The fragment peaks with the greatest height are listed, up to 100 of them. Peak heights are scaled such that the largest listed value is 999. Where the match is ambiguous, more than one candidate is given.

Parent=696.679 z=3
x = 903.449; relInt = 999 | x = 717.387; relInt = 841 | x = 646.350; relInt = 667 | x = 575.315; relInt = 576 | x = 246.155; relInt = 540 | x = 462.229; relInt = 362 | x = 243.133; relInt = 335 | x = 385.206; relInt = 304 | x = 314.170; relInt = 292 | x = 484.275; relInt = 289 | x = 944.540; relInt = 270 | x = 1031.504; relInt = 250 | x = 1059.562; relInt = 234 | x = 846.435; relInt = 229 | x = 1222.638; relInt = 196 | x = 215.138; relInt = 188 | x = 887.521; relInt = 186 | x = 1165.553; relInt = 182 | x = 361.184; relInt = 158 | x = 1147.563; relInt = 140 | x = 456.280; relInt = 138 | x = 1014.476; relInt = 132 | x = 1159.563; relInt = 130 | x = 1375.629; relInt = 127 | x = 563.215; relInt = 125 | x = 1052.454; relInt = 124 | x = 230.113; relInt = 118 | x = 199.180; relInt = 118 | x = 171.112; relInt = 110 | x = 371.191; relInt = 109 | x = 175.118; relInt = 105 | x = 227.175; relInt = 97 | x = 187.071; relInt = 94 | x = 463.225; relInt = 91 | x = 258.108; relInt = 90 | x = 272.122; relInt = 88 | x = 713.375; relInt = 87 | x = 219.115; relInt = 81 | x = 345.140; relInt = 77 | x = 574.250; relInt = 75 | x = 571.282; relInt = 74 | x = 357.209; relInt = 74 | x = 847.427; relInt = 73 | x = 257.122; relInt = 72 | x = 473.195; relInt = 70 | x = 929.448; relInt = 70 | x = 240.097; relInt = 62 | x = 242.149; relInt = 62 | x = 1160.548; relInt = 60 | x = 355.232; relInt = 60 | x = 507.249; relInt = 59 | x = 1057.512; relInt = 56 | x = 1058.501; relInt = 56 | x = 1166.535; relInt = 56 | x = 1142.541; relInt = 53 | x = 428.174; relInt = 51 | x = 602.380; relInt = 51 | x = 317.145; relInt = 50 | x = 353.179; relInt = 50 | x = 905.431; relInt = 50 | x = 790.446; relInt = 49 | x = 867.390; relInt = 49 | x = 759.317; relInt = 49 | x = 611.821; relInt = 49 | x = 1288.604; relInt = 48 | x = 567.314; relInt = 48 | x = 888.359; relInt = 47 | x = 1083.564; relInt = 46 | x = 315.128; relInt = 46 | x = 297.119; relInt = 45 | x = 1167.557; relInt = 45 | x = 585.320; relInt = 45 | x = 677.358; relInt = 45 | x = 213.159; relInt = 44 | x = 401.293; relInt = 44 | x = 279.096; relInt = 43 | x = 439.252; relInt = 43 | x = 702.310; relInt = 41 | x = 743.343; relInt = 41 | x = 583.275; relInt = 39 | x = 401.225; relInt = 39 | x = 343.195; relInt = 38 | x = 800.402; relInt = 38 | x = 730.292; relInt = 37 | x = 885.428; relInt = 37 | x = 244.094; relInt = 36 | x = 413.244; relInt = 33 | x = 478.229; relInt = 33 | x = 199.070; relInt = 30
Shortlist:
- LEAAVTQSEQQGEAALTDAR (secure, 99%)
Monoisotopic mass: 2087.0131 Da
Explained intensity: 73%
Bond coverage: 18 of 19
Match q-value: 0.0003
Precursor neutral mass: 2087.015 Da
What each peak is: int. AV 171.112 | y1 175.118 | int. GE 187.071 | a2 215.138 | int. TQ 230.113 | int. EQ-H2O 240.097 | int. AAV 242.149 | b2 243.133 | y2 246.155 | int. QQ 257.122 | int. EQ 258.108 | int. EAA 272.122 | int. QGE-H2O 297.119 | b3 314.170 | int. QGE 315.128 | int. TQS 317.145 | int. AAVT 343.195 | int. QSE 345.140 | a4 357.209 | y3 361.184 | int. EAAV 371.191 | b4 385.206 | a5 456.280 | y4 462.229 | int. QSEQ 473.195 | b5 484.275 | y10-H2O^2 507.249 | b6-H2O 567.314 | y11-H2O^2 571.282 | y5 575.315 | b6 585.320 | y6 646.350 | b7 713.375 | y7 717.387 | y14-H2O^2 743.343 | b8 800.402 | y8 846.435 | y9-H2O 885.428 | y9 903.449 | b9 929.448 | y10-NH3 1014.476 | y10 1031.504 | b10 1057.512 | y11-NH3 1142.541 | y11 1159.563 | b11-H2O 1167.557 | y12 1288.604 | y13 1375.629

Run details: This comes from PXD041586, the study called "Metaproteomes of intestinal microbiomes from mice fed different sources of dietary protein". Conditions of this sample: strain: C57BL/6J; material: feces; treatment: 20% casein protein diet. Protease used: trypsin. Instrument: Q Exactive HF (fragmentation by HCD).